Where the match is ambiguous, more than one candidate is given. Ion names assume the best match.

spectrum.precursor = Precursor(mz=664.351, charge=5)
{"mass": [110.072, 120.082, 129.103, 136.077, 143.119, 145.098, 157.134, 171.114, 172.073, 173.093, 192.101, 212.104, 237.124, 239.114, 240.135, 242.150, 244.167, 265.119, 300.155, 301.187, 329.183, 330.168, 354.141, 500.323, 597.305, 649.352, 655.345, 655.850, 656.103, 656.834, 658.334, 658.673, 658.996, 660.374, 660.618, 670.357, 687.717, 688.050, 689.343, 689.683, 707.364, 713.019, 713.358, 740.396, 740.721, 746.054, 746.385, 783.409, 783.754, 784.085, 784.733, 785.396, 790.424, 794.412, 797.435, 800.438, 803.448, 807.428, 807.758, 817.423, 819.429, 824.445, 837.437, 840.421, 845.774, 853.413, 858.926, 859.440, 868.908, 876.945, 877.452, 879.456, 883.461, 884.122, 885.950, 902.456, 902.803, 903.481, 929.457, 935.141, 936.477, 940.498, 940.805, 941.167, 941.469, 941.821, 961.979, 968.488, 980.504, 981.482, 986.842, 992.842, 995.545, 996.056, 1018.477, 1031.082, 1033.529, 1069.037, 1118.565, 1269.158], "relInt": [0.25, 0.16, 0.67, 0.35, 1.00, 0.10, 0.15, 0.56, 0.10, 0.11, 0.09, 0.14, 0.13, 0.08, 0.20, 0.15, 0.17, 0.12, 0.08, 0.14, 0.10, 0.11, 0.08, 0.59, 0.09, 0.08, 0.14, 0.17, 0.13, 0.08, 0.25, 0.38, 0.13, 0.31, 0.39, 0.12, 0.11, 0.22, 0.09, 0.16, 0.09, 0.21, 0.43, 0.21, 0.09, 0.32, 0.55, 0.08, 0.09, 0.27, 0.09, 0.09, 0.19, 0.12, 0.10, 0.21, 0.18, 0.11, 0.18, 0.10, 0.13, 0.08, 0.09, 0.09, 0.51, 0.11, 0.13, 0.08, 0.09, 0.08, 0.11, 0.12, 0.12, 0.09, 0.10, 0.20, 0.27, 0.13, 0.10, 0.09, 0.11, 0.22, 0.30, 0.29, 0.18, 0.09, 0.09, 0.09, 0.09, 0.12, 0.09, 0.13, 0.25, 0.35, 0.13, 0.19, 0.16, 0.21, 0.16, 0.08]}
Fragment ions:
- imm(H), 110.07
- imm(F), 120.08
- y1-H2O, 129.10
- imm(Y), 136.08
- a2, 143.12
- b2, 171.11
- b3, 242.15
- int IDA, 300.16
- int VATG, 329.18
- y5, 500.32
- b8, 670.36
- y19+++, 689.34
- y19+++ iso1, 689.68
- y20+++, 713.02
- y20+++ iso1, 713.36
- y21+++, 746.05
- y21+++ iso1, 746.39
- y22+++, 783.75
- y23+++, 807.43
- y23+++ iso1, 807.76
- y15++, 817.42
- y24+++, 845.77
- y16-H2O++, 876.95
- y16-NH3++, 877.45
- y8, 879.46
- y25+++, 883.46
- y16++, 885.95
- y26+++, 902.46
- y17++, 936.48
- y9, 980.50
- y19++, 1033.53
- y20++, 1069.04
- y21++, 1118.57
Matches:
1. AVATGVNGIDAIVAGHTHALFGQHTYTDPAGKK (very strong)
PTMs: none
Chemical formula: C147H229N43O45
Explained intensity: 45%
Bond coverage: 16 of 32
Protein match: Bacterial capsule synthesis protein PGA_cap YfkN (DEACI_0585, A0A8S0WNU7)
Location: 756-788
Observed mass: 3316.719 Da
Order not fixed by the main ion series: A1-V2, T4-N7, G15-H16, A19-H24, Y26-D28, P29-K33

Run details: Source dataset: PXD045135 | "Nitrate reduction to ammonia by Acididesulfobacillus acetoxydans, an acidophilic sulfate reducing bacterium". Sample origin: Acididesulfobacillus acetoxydans. The sample: strain: DSM 29876; material: cells; medium: anoxic basal medium with glycerol and yeast extract; time: mid-exponential phase; treatment: sulfate as electron acceptor (20 mM sulfate). Proteins were digested with trypsin. How were the spectra acquired? On Orbitrap Exploris 480, using HCD.